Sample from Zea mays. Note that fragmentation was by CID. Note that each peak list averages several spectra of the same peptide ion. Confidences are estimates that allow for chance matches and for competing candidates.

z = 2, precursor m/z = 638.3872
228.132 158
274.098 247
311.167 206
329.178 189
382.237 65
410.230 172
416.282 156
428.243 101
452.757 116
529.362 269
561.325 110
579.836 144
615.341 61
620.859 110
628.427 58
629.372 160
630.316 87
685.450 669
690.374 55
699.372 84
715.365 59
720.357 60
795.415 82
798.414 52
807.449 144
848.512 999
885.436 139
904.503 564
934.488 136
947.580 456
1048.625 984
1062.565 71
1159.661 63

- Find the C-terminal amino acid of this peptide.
  That is lysine (K).

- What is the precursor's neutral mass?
  Take the m/z, subtract 1.00728, multiply what remains by 2, and you get 1274.760 Da.

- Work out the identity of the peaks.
  - 228.132: b2
- 311.167: b3-H2O
- 329.178: b3
- 410.230: b4-H2O
- 416.282: y4
- 428.243: b4
- 529.362: y5
- 579.836: y11-H2O^2+
- 628.427: y6
- 629.372: precursor-H2O^2+
- 630.316: b6-H2O
- 685.450: y7
- 848.512: y8
- 947.580: y9
- 1048.625: y10
- 1159.661: y11-NH3

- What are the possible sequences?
  VQTVYGVIGVLK
Confidence: firm
Other candidates: n/a

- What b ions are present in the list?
  b2, b3 and b4.

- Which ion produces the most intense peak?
  The peak at m/z 848.512 is y8: the last 8 residues (YGVIGVLK), charge 1+.

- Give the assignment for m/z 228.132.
  That's b2 at m/z 228.132, in other words the first 2 residues (VQ), charge 1+.